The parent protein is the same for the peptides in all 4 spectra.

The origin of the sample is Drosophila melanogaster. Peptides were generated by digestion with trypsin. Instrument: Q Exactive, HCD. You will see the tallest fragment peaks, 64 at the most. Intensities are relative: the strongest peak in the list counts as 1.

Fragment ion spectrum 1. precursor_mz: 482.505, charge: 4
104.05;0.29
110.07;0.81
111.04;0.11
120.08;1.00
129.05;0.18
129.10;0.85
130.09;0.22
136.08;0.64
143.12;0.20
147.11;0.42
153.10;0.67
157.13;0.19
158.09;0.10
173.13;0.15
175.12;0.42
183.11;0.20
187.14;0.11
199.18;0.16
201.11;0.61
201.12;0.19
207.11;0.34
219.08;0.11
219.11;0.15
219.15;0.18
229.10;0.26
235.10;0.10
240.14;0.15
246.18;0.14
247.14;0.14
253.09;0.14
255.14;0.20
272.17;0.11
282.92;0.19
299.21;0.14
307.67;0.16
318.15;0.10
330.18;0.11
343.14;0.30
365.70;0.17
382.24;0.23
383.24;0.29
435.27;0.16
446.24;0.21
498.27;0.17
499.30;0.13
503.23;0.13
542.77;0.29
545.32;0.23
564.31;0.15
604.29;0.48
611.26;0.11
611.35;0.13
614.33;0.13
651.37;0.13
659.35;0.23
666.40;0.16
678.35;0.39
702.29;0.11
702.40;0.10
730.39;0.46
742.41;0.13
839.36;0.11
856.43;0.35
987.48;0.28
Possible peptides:
#1 KVAM(ox)VNAIPMNMLDHVK (prob. 0.99)
Fragment annotation:
  104.05 immonium M
  110.07 immonium H
  129.10 y1-18
  130.09 y1-17
  147.11 y1
  246.18 y2
  299.21 b3
  318.15 internal-VAM(ox)
  330.18 b6^2
  343.14 internal-PMN
  365.70 b7^2
  382.24 b4-64
  383.24 y3
  446.24 b4
  498.27 y4
  542.77 y9^2
  611.35 y5
  659.35 b6
  702.40 a7
  730.39 b7
  856.43 y7
  987.48 y8

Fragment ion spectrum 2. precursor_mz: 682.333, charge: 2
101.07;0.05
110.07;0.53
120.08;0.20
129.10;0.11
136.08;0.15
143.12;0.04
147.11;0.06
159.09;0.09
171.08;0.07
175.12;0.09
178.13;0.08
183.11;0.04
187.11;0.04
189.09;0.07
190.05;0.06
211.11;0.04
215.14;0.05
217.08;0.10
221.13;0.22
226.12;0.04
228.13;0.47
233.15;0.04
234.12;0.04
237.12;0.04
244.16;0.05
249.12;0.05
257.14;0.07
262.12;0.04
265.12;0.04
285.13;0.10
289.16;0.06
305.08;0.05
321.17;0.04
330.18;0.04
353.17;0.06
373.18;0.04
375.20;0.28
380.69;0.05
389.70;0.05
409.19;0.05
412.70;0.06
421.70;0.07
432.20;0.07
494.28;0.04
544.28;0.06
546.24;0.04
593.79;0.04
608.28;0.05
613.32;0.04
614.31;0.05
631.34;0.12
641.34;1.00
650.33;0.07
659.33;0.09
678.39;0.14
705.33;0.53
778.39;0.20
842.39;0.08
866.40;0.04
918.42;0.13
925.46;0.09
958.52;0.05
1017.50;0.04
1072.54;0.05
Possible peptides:
#1 INFFHPGATM(ox)GR (prob. 0.99)
Fragment annotation:
  110.07 immonium H
  120.08 immonium F
  175.12 y1
  211.11 b2-17
  226.12 internal-PGA
  228.13 b2
  321.17 y7-64^2
  353.17 y7^2
  375.20 b3
  389.70 y8-64^2
  409.19 internal-NFF
  412.70 y8-18^2
  421.70 y8^2
  432.20 internal-FFH
  544.28 y6-64
  608.28 y6
  631.34 a5
  641.34 y7-64
  650.33 prec-64^2
  659.33 b5
  705.33 y7
  778.39 y8-64
  842.39 y8
  925.46 y9-64
  1072.54 y10-64

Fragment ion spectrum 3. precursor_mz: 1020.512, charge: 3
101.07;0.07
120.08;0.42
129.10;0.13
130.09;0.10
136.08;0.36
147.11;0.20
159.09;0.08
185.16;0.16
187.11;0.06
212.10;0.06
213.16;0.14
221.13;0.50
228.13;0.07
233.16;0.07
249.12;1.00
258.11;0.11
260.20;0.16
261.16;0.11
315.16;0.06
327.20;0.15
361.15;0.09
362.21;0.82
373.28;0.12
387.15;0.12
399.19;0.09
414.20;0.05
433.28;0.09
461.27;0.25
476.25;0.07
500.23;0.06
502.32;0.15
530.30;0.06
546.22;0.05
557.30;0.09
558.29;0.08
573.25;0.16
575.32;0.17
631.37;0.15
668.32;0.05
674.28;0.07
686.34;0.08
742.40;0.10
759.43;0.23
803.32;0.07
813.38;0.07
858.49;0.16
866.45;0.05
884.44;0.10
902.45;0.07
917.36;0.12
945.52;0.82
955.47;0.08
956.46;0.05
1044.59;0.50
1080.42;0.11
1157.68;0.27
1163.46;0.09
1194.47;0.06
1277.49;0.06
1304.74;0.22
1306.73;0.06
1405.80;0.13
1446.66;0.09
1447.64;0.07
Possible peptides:
#1 TFLVNPTEAM(ox)QENYTFLVSVQEEILK (prob. 0.99)
Fragment annotation:
  101.07 immonium Q
  120.08 immonium F
  129.10 y1-18
  130.09 y1-17
  136.08 immonium Y
  147.11 y1
  185.16 internal-LV-28
  187.11 internal-VS
  212.10 internal-NP
  213.16 internal-LV
  221.13 a2
  228.13 internal-VQ
  233.16 internal-FL-28
  249.12 b2
  258.11 internal-QE
  260.20 y2
  261.16 internal-FL
  315.16 internal-SVQ
  327.20 internal-LVN
  362.21 b3
  373.28 y3
  387.15 internal-QEE
  399.19 internal-PTEA
  433.28 a4
  461.27 b4
  500.23 internal-QEEI
  502.32 y4
  546.22 internal-PTEAM(ox)
  557.30 b5-18
  558.29 b5-17
  575.32 b5
  631.37 y5
  674.28 internal-PTEAM(ox)Q
  742.40 y6-17
  759.43 y6
  858.49 y7
  902.45 b8
  945.52 y8
  1044.59 y9
  1157.68 y10
  1304.74 y11
  1405.80 y12

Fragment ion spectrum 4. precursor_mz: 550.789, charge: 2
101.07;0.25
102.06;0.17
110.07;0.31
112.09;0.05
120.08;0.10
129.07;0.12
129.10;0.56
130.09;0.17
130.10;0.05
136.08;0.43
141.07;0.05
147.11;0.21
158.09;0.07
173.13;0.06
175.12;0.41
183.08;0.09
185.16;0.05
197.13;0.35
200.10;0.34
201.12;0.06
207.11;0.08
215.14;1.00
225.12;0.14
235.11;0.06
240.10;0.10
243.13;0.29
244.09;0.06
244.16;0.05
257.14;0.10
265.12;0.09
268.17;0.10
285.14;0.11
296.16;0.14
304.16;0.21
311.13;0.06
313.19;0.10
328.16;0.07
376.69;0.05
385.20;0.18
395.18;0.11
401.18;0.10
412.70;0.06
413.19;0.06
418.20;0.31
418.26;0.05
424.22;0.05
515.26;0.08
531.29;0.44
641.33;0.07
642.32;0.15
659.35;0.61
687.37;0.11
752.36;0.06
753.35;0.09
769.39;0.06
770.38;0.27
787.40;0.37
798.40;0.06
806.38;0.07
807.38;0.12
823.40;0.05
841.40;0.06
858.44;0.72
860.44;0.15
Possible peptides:
#1 ELAQQLNER (prob. 0.99)
Fragment annotation:
  101.07 immonium Q
  102.06 a1
  112.09 immonium R-17
  158.09 y1-17
  175.12 y1
  200.10 internal-AQ
  215.14 a2
  225.12 b2-18
  243.13 b2
  244.09 internal-NE
  257.14 y4-18^2
  296.16 b3-18
  304.16 y2
  313.19 internal-LAQ
  328.16 internal-AQQ
  385.20 y6-18^2
  401.18 y3-17
  418.20 y3
  424.22 b4-18
  531.29 y4
  641.33 y5-18
  642.32 y5-17
  659.35 y5
  769.39 y6-18
  770.38 y6-17
  787.40 y6
  858.44 y7

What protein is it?
FACT complex subunit spt16 (dre4, Q8IRG6).

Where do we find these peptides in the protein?
TFLVNPTEAMQENYTFLVSVQEEILK (290-315), ELAQQLNER (486-494), INFFHPGATMGR (576-587), KVAMVNAIPMNMLDHVK (873-889).

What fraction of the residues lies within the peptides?
The coverage comes to 64 of 1083 residues, or 6%.